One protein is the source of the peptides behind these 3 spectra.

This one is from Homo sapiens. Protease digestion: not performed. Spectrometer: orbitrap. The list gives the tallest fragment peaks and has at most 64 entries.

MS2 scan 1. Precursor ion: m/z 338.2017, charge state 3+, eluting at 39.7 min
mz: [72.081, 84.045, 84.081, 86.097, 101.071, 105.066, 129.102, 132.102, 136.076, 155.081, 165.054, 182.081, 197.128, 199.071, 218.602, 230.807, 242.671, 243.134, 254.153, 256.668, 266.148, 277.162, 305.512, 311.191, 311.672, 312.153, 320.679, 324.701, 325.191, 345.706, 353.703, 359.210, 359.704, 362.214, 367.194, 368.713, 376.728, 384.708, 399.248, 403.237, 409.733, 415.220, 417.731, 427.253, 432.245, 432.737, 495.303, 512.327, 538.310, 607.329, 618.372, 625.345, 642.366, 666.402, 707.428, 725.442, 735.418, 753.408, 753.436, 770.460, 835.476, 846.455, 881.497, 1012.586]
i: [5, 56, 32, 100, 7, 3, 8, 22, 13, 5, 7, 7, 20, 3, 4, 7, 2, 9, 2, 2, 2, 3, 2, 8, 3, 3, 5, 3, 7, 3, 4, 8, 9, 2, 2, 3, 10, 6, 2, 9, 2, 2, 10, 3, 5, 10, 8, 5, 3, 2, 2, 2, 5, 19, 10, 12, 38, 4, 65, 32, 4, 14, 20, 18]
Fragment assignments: 132.102 -> y1 | 770.460 -> y7 | 399.248 -> b3 | 512.327 -> b4 | 256.668 -> b4^2 | 666.402 -> b6 | 753.436 -> b7 | 881.497 -> b8 | 243.134 -> y2-NH3 | 376.728 -> y7-H2O^2 | 495.303 -> b4-NH3 | 324.701 -> b6-H2O^2 | 325.191 -> b6-NH3^2 | 735.418 -> b7-H2O | 368.713 -> b7-NH3^2 | 432.245 -> b8-H2O^2 | 432.737 -> b8-NH3^2 | 725.442 -> a7 | 1012.586 -> precursor | 155.081 -> int. PG | 84.045 -> imm. Q-NH3 | 84.081 -> imm. K-NH3 | 86.097 -> imm. L/I | 101.071 -> imm. Q
Proposed sequence: KNRLPGSQL [99%]

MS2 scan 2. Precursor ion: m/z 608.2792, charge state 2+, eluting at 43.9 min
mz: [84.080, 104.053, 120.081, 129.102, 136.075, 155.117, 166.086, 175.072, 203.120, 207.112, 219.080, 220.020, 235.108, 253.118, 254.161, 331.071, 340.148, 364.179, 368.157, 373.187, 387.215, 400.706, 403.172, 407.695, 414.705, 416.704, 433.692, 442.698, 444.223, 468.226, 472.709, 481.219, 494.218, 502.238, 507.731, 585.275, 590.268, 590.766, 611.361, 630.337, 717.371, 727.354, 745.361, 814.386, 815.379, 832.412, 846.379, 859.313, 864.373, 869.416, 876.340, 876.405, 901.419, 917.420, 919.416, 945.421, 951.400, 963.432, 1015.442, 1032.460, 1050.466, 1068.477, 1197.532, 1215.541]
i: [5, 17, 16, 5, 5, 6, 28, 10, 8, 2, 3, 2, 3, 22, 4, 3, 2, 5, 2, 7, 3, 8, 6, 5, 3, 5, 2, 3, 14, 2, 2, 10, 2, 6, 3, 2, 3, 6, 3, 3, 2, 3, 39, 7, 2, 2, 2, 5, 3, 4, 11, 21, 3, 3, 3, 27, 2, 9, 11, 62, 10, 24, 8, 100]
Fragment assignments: 166.086 -> y1 | 253.118 -> y2 | 340.148 -> y3 | 387.215 -> b3 | 502.238 -> b4 | 630.337 -> b5 | 745.361 -> b6 | 373.187 -> b6^2 | 876.405 -> b7 | 963.432 -> b8 | 1050.466 -> b9 | 235.108 -> y2-H2O | 727.354 -> b6-H2O | 364.179 -> b6-H2O^2 | 945.421 -> b8-H2O | 1032.460 -> b9-H2O | 203.120 -> a2 | 717.371 -> a6 | 1215.541 -> precursor | 175.072 -> int. SS | 219.080 -> int. MS | 403.172 -> int. MRD | 84.080 -> imm. K-NH3 | 104.053 -> imm. M | 120.081 -> imm. F
Proposed sequence: VMRDKDMSSF [99%]

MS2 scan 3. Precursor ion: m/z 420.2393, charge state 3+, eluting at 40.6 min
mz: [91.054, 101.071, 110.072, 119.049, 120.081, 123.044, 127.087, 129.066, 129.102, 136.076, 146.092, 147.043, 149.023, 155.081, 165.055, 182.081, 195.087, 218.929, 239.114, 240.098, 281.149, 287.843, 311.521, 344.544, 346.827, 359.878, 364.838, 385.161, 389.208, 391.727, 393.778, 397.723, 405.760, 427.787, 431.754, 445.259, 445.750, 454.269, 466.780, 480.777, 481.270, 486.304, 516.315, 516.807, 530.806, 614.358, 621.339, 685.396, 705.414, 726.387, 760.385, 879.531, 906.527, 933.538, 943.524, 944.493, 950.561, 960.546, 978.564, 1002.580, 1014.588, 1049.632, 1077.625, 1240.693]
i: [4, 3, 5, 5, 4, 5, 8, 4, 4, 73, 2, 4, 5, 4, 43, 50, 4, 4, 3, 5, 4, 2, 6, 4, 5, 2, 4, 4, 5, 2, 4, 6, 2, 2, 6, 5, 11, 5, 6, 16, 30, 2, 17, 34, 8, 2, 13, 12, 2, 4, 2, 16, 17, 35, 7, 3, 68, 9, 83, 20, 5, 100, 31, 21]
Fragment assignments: 182.081 -> y1 | 281.149 -> y2 | 1002.580 -> y8 | 397.723 -> b6^2 | 454.269 -> b7^2 | 978.564 -> b8 | 1077.625 -> b9 | 239.114 -> b2-H2O | 240.098 -> b2-NH3 | 389.208 -> b6-NH3^2 | 445.259 -> b7-H2O^2 | 445.750 -> b7-NH3^2 | 960.546 -> b8-H2O | 480.777 -> b8-H2O^2 | 481.270 -> b8-NH3^2 | 530.806 -> b9-NH3^2 | 101.071 -> a1 | 950.561 -> a8 | 1049.632 -> a9 | 136.076 -> imm. Y
Proposed sequence: QQPRRQIAVY [99%]

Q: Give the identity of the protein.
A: Protein prune homolog 2 (PRUNE2, Q8WUY3).